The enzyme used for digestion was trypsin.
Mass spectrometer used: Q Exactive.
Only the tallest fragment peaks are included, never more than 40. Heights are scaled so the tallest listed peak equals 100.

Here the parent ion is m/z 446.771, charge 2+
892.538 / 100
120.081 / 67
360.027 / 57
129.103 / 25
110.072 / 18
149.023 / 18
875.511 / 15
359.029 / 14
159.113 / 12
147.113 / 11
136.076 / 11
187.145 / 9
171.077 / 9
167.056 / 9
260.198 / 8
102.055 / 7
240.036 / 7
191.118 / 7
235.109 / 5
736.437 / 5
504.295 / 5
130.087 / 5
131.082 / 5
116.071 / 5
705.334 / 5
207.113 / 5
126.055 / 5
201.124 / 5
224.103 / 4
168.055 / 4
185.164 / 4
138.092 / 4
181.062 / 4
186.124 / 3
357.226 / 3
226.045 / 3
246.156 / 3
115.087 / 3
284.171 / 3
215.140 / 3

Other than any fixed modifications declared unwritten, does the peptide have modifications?
Negative.

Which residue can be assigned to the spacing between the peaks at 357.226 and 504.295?
The gap equals 147.069 and corresponds to phenylalanine (F), which has a residue mass of 147.068.

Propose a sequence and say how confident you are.
RSLFLTR - high

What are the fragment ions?
736.437,y6
357.226,b3
504.295,b4
892.538,precursor
120.081,immonium F

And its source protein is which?
Acetoin utilization protein AcuB (acuB, P39066), residues 66 to 72.

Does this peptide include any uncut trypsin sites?
1 in total, after R1.

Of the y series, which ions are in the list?
y6.